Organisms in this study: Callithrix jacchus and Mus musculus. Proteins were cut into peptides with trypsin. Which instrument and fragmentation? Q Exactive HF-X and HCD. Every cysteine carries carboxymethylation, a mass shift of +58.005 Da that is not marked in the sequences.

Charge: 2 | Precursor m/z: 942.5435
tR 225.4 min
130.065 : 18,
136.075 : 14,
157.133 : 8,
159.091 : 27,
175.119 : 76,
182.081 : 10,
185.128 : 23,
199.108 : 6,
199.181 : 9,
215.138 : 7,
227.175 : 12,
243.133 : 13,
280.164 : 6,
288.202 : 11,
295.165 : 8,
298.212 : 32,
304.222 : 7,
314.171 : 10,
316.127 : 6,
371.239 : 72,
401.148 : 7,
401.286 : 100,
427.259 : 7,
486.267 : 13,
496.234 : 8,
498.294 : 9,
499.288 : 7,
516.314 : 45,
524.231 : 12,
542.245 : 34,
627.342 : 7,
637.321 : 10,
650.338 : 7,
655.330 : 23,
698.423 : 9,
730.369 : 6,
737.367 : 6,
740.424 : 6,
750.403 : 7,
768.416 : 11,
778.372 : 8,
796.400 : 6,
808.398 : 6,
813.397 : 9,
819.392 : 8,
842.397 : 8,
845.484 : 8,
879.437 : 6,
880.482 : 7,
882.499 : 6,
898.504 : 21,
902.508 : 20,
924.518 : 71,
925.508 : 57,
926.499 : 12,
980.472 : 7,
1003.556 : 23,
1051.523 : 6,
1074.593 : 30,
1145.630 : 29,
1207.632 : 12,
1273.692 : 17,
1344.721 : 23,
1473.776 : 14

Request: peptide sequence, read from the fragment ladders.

From precursor m/z 942.5435 and charge 2+, the neutral mass comes to 1883.072 Da.

y series, C-terminal residue first, counted from water plus a proton (19.018):
y1 175.119: +156.101 = R
y3 371.239: +196.120 = a gap that may be P + V (this step gives no order)
y4 486.267: +115.028 = D
y6 698.423: +212.156 = a gap that may be L/I + V (this step gives no order)
y7 845.484: +147.061 = F
y8 902.508: +57.024 = G
y9 1003.556: +101.048 = T
y10 1074.593: +71.037 = A
y11 1145.630: +71.037 = A
y12 1273.692: +128.062 = Q
y13 1344.721: +71.029 = A
y14 1473.776: +129.055 = E
Difference between MH+ and the last y ion: 410.30 = an unresolved gap

b ladder, read from the N-terminal end, beginning with a proton (1.007):
b2 185.128: +184.121 = a gap that may be A + L/I (this step gives no order)
b3 298.212: +113.084 = L/I

b 298.212 plus y 1473.776 differs from the neutral mass plus two protons by 113.10 = L/I

What the steps support is [184.121 Da]LLEAQAATGF[212.156 Da]D[196.120 Da]R; they leave the rest open. L is written for L/I.

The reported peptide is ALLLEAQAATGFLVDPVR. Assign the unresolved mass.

The gap of 184.121 is AL, calculated 184.121.
The gap of 212.156 is LV, calculated 212.152.
The gap of 196.120 is PV, calculated 196.121.
Its calculated mass is 1883.052 Da, and the precursor gives 1883.072.

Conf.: 90%
Fragment matches: 175.119 is y1+, 371.239 is y3+, 486.267 is y4+, 698.423 is y6+, 845.484 is y7+, 902.508 is y8+, 1003.556 is y9+, 1074.593 is y10+, 1145.630 is y11+, 1273.692 is y12+, 1344.721 is y13+, 1473.776 is y14+, 185.128 is b2+, 298.212 is b3+, 898.504 is y17-NH3++, 157.133 is a2+, 314.171 is int. LEA